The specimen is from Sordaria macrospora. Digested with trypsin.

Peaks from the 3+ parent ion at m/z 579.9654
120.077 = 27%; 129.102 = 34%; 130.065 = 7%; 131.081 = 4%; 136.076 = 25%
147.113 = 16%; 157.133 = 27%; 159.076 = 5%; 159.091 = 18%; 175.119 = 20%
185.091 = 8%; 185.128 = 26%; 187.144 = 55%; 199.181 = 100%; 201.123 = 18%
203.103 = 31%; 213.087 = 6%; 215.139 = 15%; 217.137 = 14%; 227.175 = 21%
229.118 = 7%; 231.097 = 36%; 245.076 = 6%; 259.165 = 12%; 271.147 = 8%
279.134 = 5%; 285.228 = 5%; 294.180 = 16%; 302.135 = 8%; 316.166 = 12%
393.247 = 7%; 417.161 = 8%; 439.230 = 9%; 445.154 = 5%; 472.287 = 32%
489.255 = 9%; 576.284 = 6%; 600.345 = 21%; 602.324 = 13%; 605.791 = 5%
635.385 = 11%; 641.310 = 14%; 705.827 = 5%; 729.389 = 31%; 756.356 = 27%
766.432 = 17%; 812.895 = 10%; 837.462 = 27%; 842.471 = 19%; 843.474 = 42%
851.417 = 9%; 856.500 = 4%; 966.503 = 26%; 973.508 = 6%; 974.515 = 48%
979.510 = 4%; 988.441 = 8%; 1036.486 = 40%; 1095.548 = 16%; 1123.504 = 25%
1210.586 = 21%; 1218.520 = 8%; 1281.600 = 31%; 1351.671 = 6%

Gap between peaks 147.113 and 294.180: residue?
Observed difference: 147.067. Matching residue: phenylalanine (F). Residue mass: 147.068.

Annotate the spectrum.
147.113	y1 +K
294.180	y2 +F
393.247	y3 +V
635.385	y5 +NK
766.432	y6 +M
837.462	y7 +A
966.503	y8 +E
1095.548	y9 +E
1210.586	y10 +D
605.791	y10^2
1281.600	y11 +A
641.310	y11^2
705.827	y12^2 +E
756.356	y13^2 +T
812.895	y14^2 +I
227.175	b2 +II
129.102	y1-H2O
199.181	a2
302.135	internal-TEA
417.161	internal-TEAD
445.154	internal-EADE

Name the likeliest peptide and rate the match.
1. IITEADEEAMNKVFK [secure, 99%]

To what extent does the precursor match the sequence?
The mass error is +5.1 ppm, as the calculated m/z is 579.9624.

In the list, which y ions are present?
y1, y2, y3, y5, y6, y7, y8, y9, y10, y11, y12, y13 and y14.